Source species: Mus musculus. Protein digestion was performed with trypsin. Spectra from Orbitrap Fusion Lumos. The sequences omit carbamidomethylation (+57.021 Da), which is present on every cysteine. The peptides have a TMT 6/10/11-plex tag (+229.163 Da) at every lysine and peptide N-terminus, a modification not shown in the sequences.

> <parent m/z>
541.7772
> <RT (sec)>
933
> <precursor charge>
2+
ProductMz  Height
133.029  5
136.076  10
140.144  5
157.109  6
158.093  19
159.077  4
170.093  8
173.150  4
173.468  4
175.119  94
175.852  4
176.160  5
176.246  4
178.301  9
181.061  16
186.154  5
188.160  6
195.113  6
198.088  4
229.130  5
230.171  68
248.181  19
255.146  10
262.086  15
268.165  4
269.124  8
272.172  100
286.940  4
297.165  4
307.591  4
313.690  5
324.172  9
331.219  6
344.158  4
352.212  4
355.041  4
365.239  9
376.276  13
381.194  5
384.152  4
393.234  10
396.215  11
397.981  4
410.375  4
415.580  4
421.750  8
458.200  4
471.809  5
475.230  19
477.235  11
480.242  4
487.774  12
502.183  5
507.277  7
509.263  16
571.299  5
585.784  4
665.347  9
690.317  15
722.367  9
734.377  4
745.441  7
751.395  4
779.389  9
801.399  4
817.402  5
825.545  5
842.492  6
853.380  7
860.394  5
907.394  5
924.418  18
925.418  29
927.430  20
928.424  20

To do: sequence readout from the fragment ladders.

Precursor record: m/z 541.7772 | charge 2+ | neutral mass 1081.540 Da.

y series, C-terminal residue first, counted from water plus a proton (19.018):
y1 175.119: +156.101 = R
y? 475.230: +300.111 = possibly H + Y, or N + W
y? 690.317: +215.087 = possibly N + T, or Q + S
MH+ - last y ion: 392.23 = Y with the terminal +229.16

b series read N-terminus first; origin at a proton (1.007):
b1 393.234: +392.227 = Y with the terminal +229.16
b? 507.277: +114.043 = a gap consistent with N, or G + G
b? 665.347: +158.070 = possibly A + S, or G + T
b? 722.367: +57.020 = G
b? 779.389: +57.022 = G
Step from the final b ion to the whole peptide (MH+ - H2O): 285.15 = possibly E + R, or V + W

b 507.277 plus y 475.230 differs from the neutral mass plus two protons by 101.05 = T
b 665.347 plus y 475.230 differs from the neutral mass plus two protons by 57.02 = G
b 779.389 plus y 175.119 differs from the neutral mass plus two protons by 129.05 = E

Partial sequence: Y<114.043>TGGGER.

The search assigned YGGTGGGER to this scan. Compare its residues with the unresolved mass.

114.043 Da is GG, whose residues add up to 114.043.
Calculated mass 1081.536 Da; observed 1081.540 Da.

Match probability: 0.99
Assignments: 175.119 is y1, 475.230 is y5, 690.317 is y8, 393.234 is b1, 507.277 is b3, 665.347 is b5, 722.367 is b6, 779.389 is b7, 157.109 is y1-H2O, 158.093 is y1-NH3, 344.158 is y3-NH3, 458.200 is y5-NH3, 365.239 is a1, 751.395 is a7, 136.076 is imm. Y, 230.171 is cleaved tag